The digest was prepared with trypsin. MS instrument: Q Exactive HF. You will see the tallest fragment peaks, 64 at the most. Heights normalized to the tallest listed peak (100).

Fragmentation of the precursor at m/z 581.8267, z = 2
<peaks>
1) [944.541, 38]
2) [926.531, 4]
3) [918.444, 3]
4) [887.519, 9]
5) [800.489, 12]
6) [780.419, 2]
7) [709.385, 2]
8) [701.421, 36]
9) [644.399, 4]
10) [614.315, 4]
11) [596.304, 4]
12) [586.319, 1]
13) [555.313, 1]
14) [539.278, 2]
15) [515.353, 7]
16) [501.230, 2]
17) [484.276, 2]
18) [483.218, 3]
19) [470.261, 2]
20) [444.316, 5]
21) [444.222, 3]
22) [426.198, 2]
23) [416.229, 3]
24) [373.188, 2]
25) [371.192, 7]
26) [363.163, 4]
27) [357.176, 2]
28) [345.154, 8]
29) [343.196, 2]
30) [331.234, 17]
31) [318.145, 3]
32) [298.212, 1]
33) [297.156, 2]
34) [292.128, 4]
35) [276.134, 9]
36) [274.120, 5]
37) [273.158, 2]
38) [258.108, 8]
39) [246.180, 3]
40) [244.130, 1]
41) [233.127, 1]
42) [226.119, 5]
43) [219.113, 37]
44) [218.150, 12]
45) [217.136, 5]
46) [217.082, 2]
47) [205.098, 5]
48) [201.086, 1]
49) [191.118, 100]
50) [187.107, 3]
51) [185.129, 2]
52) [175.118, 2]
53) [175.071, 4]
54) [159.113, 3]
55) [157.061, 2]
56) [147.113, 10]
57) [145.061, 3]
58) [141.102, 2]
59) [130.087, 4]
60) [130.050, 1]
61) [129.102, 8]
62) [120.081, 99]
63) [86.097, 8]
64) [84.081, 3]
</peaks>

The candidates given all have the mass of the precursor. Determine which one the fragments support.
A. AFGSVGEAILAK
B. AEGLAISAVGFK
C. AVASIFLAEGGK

AFGSVGEAILAK, candidate A.

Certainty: 99%
Fragment assignments: 191.118 -> a2+; 120.081 -> imm(F); 944.541 -> y10+; 219.113 -> b2+; 701.421 -> y7+; 331.234 -> y3+; 800.489 -> y8+; 218.150 -> y2+; 147.113 -> y1+; 887.519 -> y9+; 276.134 -> b3+; 345.154 -> b4-H2O+; 258.108 -> internal-GEA; 129.102 -> y1-H2O+; 86.097 -> imm(L/I); 371.192 -> internal-GEAI; 515.353 -> y5+; 444.316 -> y4+; 226.119 -> internal-GSV-H2O; 205.098 -> internal-FG; 274.120 -> internal-FGS-H2O; 130.087 -> y1-NH3+; 926.531 -> y10-H2O+; 292.128 -> internal-FGS; 363.163 -> b4+; 644.399 -> y6+; 84.081 -> imm(K-NH3); 159.113 -> internal-SV-CO; 145.061 -> internal-GS; 444.222 -> b5-H2O+; 187.107 -> internal-SV; 357.176 -> internal-VGEA; 185.129 -> internal-AI; 298.212 -> internal-AIL; 244.130 -> internal-GSV; 201.086 -> internal-EA